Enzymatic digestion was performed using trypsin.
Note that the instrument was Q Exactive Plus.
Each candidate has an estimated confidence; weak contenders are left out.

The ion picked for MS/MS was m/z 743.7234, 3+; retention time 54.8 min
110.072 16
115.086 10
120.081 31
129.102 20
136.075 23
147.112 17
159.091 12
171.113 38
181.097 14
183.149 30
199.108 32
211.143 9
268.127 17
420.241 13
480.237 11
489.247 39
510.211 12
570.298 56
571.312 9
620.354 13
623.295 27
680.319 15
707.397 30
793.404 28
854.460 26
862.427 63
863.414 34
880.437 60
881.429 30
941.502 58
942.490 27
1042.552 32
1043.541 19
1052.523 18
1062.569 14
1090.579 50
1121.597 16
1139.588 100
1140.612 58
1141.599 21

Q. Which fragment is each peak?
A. 110.072 imm H, 120.081 imm F, 129.102 y1-H2O, 147.112 y1, 159.091 imm W, 171.113 int. LG, 181.097 int. PT-H2O, 183.149 int. PI-CO, 199.108 int. PT, 211.143 int. PI, 420.241 y4, 480.237 b9-H2O(2+), 489.247 b9(2+), 510.211 b4, 570.298 y11(2+), 620.354 y6, 623.295 b5, 680.319 b6, 707.397 y7, 793.404 b7, 854.460 y8, 862.427 b8-H2O, 880.437 b8, 941.502 y9, 1042.552 y10, 1090.579 b10, 1121.597 y11-H2O, 1139.588 y11

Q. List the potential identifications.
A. AWDHLGLSPIPTSFSSLSSVK
Reliability: 0.99

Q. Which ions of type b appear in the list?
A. b4, b5, b6, b7, b8, b9 and b10.